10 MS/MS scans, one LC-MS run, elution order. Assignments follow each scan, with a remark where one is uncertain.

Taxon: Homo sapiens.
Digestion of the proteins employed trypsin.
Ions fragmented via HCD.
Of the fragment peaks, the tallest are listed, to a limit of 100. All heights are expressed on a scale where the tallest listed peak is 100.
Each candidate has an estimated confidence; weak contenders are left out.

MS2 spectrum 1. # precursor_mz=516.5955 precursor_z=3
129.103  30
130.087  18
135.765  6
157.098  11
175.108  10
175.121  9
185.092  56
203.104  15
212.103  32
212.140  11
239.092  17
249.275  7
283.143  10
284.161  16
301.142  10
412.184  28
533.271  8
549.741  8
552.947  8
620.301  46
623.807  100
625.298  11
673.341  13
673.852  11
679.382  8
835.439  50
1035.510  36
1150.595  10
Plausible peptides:
* TTVPNAESKSTQER (near certain, 99%)
Precursor mass error: +3.8 ppm; Intensity explained: 64%; Backbone bonds with an ion: 6 of 13; Source protein: THO complex subunit 2 (THOC2, Q8NI27); Observed mass: 1546.765 Da
Ion assignments:
- a2, 175.108
- y1, 175.121
- b2-H2O, 185.092
- b2, 203.104
- PN internal, 212.103
- PNA internal, 283.143
- b3-H2O, 284.161
- PNAE internal, 412.184
- y4, 533.271
- y5, 620.301
- y11++, 623.807
- y12++, 673.341
- y9, 1035.510

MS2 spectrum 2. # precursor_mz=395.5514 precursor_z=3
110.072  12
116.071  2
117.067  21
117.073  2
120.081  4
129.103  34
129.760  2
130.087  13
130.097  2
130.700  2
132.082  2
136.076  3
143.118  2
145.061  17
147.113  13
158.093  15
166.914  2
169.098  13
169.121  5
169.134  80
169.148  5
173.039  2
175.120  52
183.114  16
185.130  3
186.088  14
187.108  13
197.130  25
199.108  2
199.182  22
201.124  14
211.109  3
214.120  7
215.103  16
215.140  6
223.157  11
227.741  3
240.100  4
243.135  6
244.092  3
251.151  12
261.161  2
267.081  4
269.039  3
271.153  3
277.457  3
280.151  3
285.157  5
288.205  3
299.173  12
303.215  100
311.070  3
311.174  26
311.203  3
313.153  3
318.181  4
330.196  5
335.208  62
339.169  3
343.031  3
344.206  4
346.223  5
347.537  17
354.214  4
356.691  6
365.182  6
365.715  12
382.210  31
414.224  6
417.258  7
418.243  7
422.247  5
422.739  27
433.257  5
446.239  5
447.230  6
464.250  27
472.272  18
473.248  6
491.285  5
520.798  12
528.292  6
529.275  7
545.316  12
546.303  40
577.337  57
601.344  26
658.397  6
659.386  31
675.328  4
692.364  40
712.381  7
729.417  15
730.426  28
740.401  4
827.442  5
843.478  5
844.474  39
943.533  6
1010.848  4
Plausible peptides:
* GSPVNALQN[Deamidated]KR (likely, 80%)
* GSPVNALQ[Deamidated]NKR (long shot, 15%)
Source protein: THO complex subunit 2 (THOC2, Q8NI27); Observed mass: 1183.632 Da
Ion assignments for the first candidate:
- a2, 117.067
- b2, 145.061
- y1-NH3, 158.093
- y1, 175.120
- a3, 214.120
- VNA internal, 285.157
- NAL internal, 299.173
- y2, 303.215
- PVN internal, 311.174
- y5++, 330.196
- y9+++, 347.537
- y6++, 365.715
- PVNA internal, 382.210
- y7-NH3++, 414.224
- y3, 418.243
- y7++, 422.739
- y8++, 472.272
- y9++, 520.798
- y4-H2O, 528.292
- y4-NH3, 529.275
- y4, 546.303
- y5, 659.386
- y6, 730.426
- y7-NH3, 827.442
- y7, 844.474
- y8, 943.533

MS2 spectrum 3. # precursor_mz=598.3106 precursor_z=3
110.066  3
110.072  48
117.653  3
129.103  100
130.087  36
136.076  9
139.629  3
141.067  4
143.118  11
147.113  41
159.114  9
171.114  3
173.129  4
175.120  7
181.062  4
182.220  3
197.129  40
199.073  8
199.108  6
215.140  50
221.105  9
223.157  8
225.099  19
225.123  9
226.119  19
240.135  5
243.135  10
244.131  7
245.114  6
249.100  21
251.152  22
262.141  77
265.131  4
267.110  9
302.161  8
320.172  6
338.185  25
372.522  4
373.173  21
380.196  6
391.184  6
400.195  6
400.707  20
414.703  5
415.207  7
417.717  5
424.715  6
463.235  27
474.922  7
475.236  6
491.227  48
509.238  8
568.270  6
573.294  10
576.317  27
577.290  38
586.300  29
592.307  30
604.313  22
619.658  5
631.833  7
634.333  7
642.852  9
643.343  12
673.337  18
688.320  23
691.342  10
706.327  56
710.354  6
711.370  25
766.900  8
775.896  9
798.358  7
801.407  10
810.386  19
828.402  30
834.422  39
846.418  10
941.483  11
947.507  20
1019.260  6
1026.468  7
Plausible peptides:
* ELEHLSHIKESVEDK (near certain, 99%)
Precursor mass error: +5.4 ppm; Intensity explained: 72%; Backbone bonds with an ion: 11 of 14; Source protein: THO complex subunit 7 (THOC7, Q6I9Y2); Observed mass: 1791.910 Da
Ion assignments:
- Imm-H, 110.072
- y1-H2O, 129.103
- y1-NH3, 130.087
- y1, 147.113
- a2, 215.140
- HL-CO internal, 223.157
- SH internal, 225.099
- b2-H2O, 225.123
- b2, 243.135
- y2-H2O, 244.131
- y2-NH3, 245.114
- EH-H2O internal, 249.100
- HL internal, 251.152
- y2, 262.141
- EH internal, 267.110
- HLS-H2O internal, 320.172
- HLS internal, 338.185
- y3-H2O, 373.173
- LEH internal, 380.196
- y3, 391.184
- b7-H2O++, 414.703
- y7++, 417.717
- b4-H2O, 491.227
- b4, 509.238
- y5, 577.290
- y10++, 586.300
- precursor-H2O+++, 592.307
- b5-H2O, 604.313
- y11-NH3++, 634.333
- y11++, 642.852
- y6-H2O, 688.320
- b6-H2O, 691.342
- y6, 706.327
- y12++, 711.370
- y13-H2O++, 766.900
- y13++, 775.896
- b7-H2O, 828.402
- y7, 834.422
- b7, 846.418
- b8-H2O, 941.483
- y8, 947.507

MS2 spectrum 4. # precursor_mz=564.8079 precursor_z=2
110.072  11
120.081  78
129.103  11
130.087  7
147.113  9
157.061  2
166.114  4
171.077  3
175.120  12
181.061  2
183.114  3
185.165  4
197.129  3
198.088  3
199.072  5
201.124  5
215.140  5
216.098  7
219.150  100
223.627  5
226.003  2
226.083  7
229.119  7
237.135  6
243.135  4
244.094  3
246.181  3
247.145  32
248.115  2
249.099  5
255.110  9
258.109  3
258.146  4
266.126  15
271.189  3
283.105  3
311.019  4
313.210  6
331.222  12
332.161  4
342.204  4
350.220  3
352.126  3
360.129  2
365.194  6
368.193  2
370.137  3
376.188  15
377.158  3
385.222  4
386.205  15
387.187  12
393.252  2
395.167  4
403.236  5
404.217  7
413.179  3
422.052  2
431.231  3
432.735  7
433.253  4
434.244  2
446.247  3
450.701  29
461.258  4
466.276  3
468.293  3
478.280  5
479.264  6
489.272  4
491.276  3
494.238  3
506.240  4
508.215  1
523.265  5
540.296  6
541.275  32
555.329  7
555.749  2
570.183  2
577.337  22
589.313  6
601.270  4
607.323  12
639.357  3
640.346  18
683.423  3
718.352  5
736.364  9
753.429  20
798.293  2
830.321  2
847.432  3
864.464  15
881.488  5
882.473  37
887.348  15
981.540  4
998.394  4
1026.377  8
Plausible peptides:
* FVELVHQQ[Deamidated]K (very likely, 85%)
* FVELVHQ[Deamidated]QK (long shot, 15%)
Precursor mass error: +3.3 ppm; Intensity explained: 62%; Backbone bonds with an ion: 7 of 8; Source protein: THO complex subunit 2 (THOC2, Q8NI27); Observed mass: 1127.601 Da
Ion assignments for the first candidate:
- Imm-H, 110.072
- Imm-F, 120.081
- y1-H2O, 129.103
- y1-NH3, 130.087
- y1, 147.113
- VE-CO internal, 201.124
- EL-CO internal, 215.140
- a2, 219.150
- VE internal, 229.119
- VH internal, 237.135
- EL internal, 243.135
- b2, 247.145
- QQ[Deamidated] internal, 258.109
- y2-H2O, 258.146
- HQ internal, 266.126
- VEL internal, 342.204
- LVH internal, 350.220
- VHQ internal, 365.194
- b3, 376.188
- y3-H2O, 386.205
- y3-NH3, 387.187
- HQQ[Deamidated] internal, 395.167
- y3, 404.217
- y7-H2O++, 432.735
- LVHQ internal, 478.280
- ELVH internal, 479.264
- b4, 489.272
- y8++, 491.276
- VHQQ[Deamidated] internal, 494.238
- y4-H2O, 523.265
- y4, 541.275
- y5, 640.346
- y6, 753.429
- y7-H2O, 864.464
- y7, 882.473
- y8, 981.540

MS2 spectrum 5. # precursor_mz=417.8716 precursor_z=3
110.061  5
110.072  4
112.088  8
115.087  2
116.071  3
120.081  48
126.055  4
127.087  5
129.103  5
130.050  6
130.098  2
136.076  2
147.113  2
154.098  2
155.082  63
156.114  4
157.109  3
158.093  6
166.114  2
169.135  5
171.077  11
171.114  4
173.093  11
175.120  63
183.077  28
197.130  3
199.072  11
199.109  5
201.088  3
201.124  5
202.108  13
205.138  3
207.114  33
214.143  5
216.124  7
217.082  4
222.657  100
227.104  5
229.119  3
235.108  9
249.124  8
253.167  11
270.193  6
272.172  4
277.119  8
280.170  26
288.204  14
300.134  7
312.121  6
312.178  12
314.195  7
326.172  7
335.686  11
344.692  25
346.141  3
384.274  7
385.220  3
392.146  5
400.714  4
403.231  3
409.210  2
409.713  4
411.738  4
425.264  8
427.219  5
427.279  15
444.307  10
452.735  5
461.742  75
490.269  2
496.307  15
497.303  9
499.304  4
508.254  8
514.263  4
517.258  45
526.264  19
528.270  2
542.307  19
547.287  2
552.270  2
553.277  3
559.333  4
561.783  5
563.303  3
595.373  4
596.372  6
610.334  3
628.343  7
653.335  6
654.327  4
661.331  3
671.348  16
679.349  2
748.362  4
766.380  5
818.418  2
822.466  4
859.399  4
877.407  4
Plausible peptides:
* Q[Deamidated]AESFEDLRR (near certain, 99%)
Precursor mass error: +3.1 ppm; Intensity explained: 65%; Backbone bonds with an ion: 8 of 9; Source protein: THO complex subunit 2 (THOC2, Q8NI27); Observed mass: 1250.593 Da
Ion assignments:
- Imm-R-NH3, 112.088
- Imm-F, 120.081
- y1-H2O, 157.109
- y1-NH3, 158.093
- y2++, 166.114
- a2, 173.093
- y1, 175.120
- b2-H2O, 183.077
- ES-H2O internal, 199.072
- b2, 201.088
- DL-CO internal, 201.124
- SF-CO internal, 207.114
- y3-NH3++, 214.143
- ES internal, 217.082
- y3++, 222.657
- DL internal, 229.119
- SF internal, 235.108
- FE-CO internal, 249.124
- LR internal, 270.193
- FE internal, 277.119
- y4++, 280.170
- b3-H2O, 312.121
- y2-NH3, 314.195
- y5-H2O++, 335.686
- y5++, 344.692
- DLR internal, 385.220
- FED internal, 392.146
- y6-NH3++, 409.713
- y3-NH3, 427.279
- y3, 444.307
- y7-H2O++, 452.735
- y7++, 461.742
- EDLR internal, 514.263
- y8-H2O++, 517.258
- y8++, 526.264
- y4-NH3, 542.307
- y4, 559.333
- y9++, 561.783
- y5-NH3, 671.348
- y6-NH3, 818.418

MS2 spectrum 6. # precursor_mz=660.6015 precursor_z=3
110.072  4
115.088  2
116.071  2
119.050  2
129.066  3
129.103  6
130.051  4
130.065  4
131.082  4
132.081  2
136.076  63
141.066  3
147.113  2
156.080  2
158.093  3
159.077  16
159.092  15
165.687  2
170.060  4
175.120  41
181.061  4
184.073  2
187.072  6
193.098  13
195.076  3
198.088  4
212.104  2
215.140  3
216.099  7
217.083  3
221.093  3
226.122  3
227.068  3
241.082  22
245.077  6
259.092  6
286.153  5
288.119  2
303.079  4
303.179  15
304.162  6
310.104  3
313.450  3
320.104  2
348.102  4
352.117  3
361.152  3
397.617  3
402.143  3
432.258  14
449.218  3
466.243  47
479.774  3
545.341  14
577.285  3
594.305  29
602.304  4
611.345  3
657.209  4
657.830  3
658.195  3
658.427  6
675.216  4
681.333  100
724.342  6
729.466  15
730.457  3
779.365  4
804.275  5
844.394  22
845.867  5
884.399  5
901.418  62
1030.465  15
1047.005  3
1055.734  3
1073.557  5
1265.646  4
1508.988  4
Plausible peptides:
* WC[Carbamidomethyl]N[Deamidated]SGSQEEGYSQYQR (likely, 70%)
* WC[Carbamidomethyl]NSGSQ[Deamidated]EEGYSQYQR (long shot, 30%)
Source protein: THO complex subunit 7 (THOC7, Q6I9Y2); Observed mass: 1978.783 Da
Ion assignments for the first candidate:
- Imm-Y, 136.076
- y1-NH3, 158.093
- EG-CO internal, 159.077
- Imm-W, 159.092
- y1, 175.120
- EG internal, 187.072
- GY-CO internal, 193.098
- SQ-H2O internal, 198.088
- SQ internal, 216.099
- GY internal, 221.093
- EE-H2O internal, 241.082
- EE internal, 259.092
- y2-NH3, 286.153
- y2, 303.179
- y3-NH3, 449.218
- y3, 466.243
- y4, 594.305
- b6-H2O, 675.216
- y5, 681.333
- y6, 844.394
- y7-NH3, 884.399
- y7, 901.418
- y8, 1030.465

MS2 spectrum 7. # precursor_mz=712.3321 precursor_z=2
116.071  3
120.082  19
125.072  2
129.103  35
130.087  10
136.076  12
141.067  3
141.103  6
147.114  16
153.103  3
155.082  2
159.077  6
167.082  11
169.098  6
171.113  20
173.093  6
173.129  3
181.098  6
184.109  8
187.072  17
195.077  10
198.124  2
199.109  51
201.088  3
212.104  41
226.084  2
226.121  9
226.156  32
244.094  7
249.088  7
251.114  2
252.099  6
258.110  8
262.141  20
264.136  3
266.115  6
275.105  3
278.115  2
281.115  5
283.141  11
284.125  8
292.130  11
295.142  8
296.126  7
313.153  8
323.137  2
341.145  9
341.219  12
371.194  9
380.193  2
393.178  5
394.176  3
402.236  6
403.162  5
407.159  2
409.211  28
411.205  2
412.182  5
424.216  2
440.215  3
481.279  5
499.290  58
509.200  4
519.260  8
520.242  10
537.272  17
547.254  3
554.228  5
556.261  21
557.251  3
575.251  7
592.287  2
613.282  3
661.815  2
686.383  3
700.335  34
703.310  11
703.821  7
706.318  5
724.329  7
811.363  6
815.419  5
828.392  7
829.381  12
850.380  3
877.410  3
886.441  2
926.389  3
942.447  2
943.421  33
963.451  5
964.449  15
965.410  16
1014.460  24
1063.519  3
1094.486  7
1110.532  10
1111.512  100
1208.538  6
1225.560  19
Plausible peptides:
* TPNPANQ[Deamidated]YQFDK (toss-up, 55%)
* TPNPAN[Deamidated]QYQFDK (toss-up, 40%)
Source protein: THO complex subunit 5 (THOC5, Q13769); Observed mass: 1422.650 Da
Ion assignments for the first candidate:
- Imm-F, 120.082
- y1-H2O, 129.103
- y1-NH3, 130.087
- Imm-Y, 136.076
- PA-CO internal, 141.103
- y1, 147.114
- PA internal, 169.098
- a2, 171.113
- b2-H2O, 181.098
- PN-CO internal, 184.109
- b2, 199.109
- PN internal, 212.104
- NQ[Deamidated] internal, 244.094
- y2, 262.141
- YQ-CO internal, 264.136
- NPA internal, 283.141
- YQ internal, 292.130
- b3-H2O, 295.142
- b3-NH3, 296.126
- b3, 313.153
- PNPA internal, 380.193
- b4-NH3, 393.178
- NQ[Deamidated]Y internal, 407.159
- y3, 409.211
- PANQ[Deamidated] internal, 412.182
- y4-H2O, 519.260
- y4-NH3, 520.242
- y4, 537.272
- y9-H2O++, 547.254
- YQFD internal, 554.228
- y9++, 556.261
- PANQ[Deamidated]Y internal, 575.251
- y10++, 613.282
- y11++, 661.815
- y5, 700.335
- PANQ[Deamidated]YQ internal, 703.310
- precursor-NH3++, 703.821
- b7-H2O, 706.318
- b7, 724.329
- y6-H2O, 811.363
- y6, 829.381
- y7-NH3, 926.389
- y7, 943.421
- y8, 1014.460
- y9-NH3, 1094.486
- y9, 1111.512
- y10-NH3, 1208.538
- y10, 1225.560

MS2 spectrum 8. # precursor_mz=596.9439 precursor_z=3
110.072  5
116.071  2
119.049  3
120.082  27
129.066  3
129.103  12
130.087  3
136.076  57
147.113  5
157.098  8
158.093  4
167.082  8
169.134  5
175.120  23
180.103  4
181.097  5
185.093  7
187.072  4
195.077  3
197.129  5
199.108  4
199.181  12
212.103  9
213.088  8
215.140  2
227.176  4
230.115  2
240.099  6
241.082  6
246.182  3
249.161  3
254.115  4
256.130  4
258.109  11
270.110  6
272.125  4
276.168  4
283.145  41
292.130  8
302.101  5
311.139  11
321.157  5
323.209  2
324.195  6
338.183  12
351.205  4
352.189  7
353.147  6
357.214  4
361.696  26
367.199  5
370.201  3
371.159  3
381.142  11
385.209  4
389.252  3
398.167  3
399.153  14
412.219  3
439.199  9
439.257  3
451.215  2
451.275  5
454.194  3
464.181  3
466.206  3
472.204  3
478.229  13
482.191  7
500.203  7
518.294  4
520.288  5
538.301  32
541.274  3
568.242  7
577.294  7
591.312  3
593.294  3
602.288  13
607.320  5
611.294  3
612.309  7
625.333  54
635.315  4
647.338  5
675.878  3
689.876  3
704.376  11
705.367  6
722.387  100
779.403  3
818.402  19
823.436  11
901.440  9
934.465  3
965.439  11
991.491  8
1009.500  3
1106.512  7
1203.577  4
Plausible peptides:
* FYQEPN[Deamidated]GETPSSLYR (near certain, 99%)
Precursor mass error: +5.4 ppm; Intensity explained: 68%; Backbone bonds with an ion: 10 of 14; Source protein: THO complex subunit 2 (THOC2, Q8NI27); Observed mass: 1787.810 Da
Ion assignments:
- Imm-F, 120.082
- Imm-Y, 136.076
- PS-CO internal, 157.098
- y1-NH3, 158.093
- PS-H2O internal, 167.082
- y1, 175.120
- TP-H2O internal, 181.097
- PS internal, 185.093
- GE internal, 187.072
- TP internal, 199.108
- PN[Deamidated] internal, 213.088
- QE-CO internal, 230.115
- QE-H2O internal, 240.099
- PSS-H2O internal, 254.115
- QE internal, 258.109
- PN[Deamidated]G internal, 270.110
- PSS internal, 272.125
- a2, 283.145
- YQ internal, 292.130
- N[Deamidated]GE internal, 302.101
- b2, 311.139
- y2-NH3, 321.157
- y2, 338.183
- y6++, 361.696
- PSSL internal, 385.209
- EPN[Deamidated]G internal, 399.153
- y7++, 412.219
- b3, 439.199
- PN[Deamidated]GET internal, 500.203
- y4-H2O, 520.288
- y4, 538.301
- b4, 568.242
- y11-H2O++, 602.288
- y5-H2O, 607.320
- y11++, 611.294
- y5, 625.333
- y6-H2O, 704.376
- y6, 722.387
- y7, 823.436
- y8-H2O, 934.465
- y9-H2O, 991.491
- y9, 1009.500
- y10-H2O, 1106.512
- y11-H2O, 1203.577

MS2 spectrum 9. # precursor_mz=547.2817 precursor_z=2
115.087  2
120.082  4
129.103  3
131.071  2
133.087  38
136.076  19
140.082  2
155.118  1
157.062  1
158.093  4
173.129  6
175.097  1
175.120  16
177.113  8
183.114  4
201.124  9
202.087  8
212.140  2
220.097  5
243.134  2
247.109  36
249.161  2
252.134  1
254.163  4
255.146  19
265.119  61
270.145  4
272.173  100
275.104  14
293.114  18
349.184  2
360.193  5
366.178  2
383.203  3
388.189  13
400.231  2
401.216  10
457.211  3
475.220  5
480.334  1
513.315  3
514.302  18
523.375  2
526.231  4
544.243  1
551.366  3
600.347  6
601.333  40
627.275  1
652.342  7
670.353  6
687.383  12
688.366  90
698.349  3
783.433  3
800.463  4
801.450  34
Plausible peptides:
* EYLSSLQ[Deamidated]PR (near certain, 99%)
Precursor mass error: +3.4 ppm; Intensity explained: 73%; Backbone bonds with an ion: 7 of 8; Source protein: THO complex subunit 5 (THOC5, Q13769); Observed mass: 1092.549 Da
Ion assignments:
- Imm-Y, 136.076
- y1-NH3, 158.093
- LS-CO internal, 173.129
- y1, 175.120
- LS-H2O internal, 183.114
- LS internal, 201.124
- LQ[Deamidated] internal, 243.134
- y2-H2O, 254.163
- y2-NH3, 255.146
- a2, 265.119
- y2, 272.173
- b2-H2O, 275.104
- b2, 293.114
- y3-H2O, 383.203
- b3-H2O, 388.189
- y3, 401.216
- b4-H2O, 475.220
- y4, 514.302
- y5, 601.333
- y6-H2O, 670.353
- y6, 688.366
- y7-H2O, 783.433
- y7, 801.450

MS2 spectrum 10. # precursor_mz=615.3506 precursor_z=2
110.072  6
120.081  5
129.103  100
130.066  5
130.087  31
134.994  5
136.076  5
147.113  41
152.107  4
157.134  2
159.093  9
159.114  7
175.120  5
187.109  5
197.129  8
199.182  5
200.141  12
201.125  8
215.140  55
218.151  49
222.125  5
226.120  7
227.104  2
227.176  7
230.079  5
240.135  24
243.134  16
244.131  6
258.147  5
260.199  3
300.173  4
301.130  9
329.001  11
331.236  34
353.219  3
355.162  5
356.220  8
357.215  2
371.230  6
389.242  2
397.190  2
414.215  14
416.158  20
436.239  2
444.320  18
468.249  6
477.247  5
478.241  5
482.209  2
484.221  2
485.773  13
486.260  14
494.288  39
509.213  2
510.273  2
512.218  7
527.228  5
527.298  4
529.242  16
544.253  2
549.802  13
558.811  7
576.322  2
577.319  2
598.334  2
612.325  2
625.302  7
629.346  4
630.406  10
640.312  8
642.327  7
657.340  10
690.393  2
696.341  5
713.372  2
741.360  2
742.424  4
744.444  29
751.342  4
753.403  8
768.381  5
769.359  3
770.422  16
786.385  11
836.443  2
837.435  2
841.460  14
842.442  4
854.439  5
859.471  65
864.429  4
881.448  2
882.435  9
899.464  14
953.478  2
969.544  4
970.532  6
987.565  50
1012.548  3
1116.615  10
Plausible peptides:
* LEKDNWLLAK (near certain, 99%)
Precursor mass error: +4.1 ppm; Intensity explained: 78%; Backbone bonds with an ion: 9 of 9; Source protein: THO complex subunit 2 (THOC2, Q8NI27); Observed mass: 1228.687 Da
Ion assignments:
- y1-H2O, 129.103
- y1-NH3, 130.087
- y1, 147.113
- Imm-W, 159.093
- LL-CO internal, 199.182
- y2-H2O, 200.141
- y2-NH3, 201.125
- a2, 215.140
- y2, 218.151
- LL internal, 227.176
- DN internal, 230.079
- EK-H2O internal, 240.135
- b2, 243.134
- KD internal, 244.131
- EK internal, 258.147
- WL internal, 300.173
- NW internal, 301.130
- y3, 331.236
- b3-H2O, 353.219
- b3, 371.230
- NWL internal, 414.215
- DNW internal, 416.158
- y4, 444.320
- b4-H2O, 468.249
- y8-NH3++, 485.773
- b4, 486.260
- y8++, 494.288
- NWLL internal, 527.298
- DNWL internal, 529.242
- KDNW internal, 544.253
- y9-H2O++, 549.802
- y9++, 558.811
- y5, 630.406
- y6, 744.444
- b6-H2O, 768.381
- b6-NH3, 769.359
- b6, 786.385
- y7-H2O, 841.460
- y7-NH3, 842.442
- y7, 859.471
- b7-H2O, 881.448
- b7-NH3, 882.435
- b7, 899.464
- y8-H2O, 969.544
- y8-NH3, 970.532
- y8, 987.565
- b8, 1012.548
- y9, 1116.615